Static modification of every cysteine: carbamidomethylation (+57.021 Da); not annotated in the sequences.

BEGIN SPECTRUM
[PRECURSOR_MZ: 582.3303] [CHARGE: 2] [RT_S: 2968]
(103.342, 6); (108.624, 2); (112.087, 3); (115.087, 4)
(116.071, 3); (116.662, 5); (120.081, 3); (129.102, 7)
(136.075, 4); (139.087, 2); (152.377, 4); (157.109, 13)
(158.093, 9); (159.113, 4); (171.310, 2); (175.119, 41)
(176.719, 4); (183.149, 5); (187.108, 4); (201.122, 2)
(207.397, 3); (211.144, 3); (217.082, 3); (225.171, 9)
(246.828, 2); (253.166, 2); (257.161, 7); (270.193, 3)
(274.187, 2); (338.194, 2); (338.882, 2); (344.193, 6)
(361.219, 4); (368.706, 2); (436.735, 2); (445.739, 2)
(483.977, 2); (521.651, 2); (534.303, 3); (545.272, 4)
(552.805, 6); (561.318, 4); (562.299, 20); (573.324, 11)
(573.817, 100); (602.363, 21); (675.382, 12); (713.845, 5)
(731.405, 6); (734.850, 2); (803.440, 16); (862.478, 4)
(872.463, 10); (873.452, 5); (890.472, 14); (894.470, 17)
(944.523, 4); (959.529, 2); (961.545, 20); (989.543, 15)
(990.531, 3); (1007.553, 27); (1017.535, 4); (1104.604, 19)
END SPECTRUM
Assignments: 175.119 [y1 +R] | 274.187 [y2 +V] | 361.219 [y3 +S] | 602.363 [y5 +LQ] | 731.405 [y6 +E] | 894.470 [y7 +Y] | 1007.553 [y8 +I] | 270.193 [b2 +RI] | 562.299 [b4 +YE] | 675.382 [b5 +L] | 338.194 [b5++] | 803.440 [b6 +Q] | 890.472 [b7 +S] | 445.739 [b7++] | 989.543 [b8 +V] | 157.109 [y1-H2O] | 158.093 [y1-NH3] | 257.161 [y2-NH3] | 344.193 [y3-NH3] | 990.531 [y8-NH3] | 253.166 [b2-NH3] | 545.272 [b4-NH3] | 872.463 [b7-H2O] | 873.452 [b7-NH3] | 436.735 [b7-H2O++] | 534.303 [a4] | 862.478 [a7] | 961.545 [a8] | 573.324 [p-H2O++] | 573.817 [p-NH3++] | 159.113 [int SV-CO] | 187.108 [int SV] | 112.087 [Imm-R-NH3] | 136.075 [Imm-Y]
Possible sequences:
- RIYELQSVR, 0.90
Elemental formula: C51H86N16O15; Mass error: +0.2 ppm; Share of listed intensity explained: 78%; Measured neutral mass: 1162.646 Da; Order not fixed by the main ion series: none

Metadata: This one is from Stylophora pistillata. Sample conditions: material: skeleton (cleaned skeletal powder); treatment: BS3 cross-linking; extract: EDTA-soluble skeletal organic matrix. The protease here was trypsin. For these measurements the instrument was Q Exactive HF.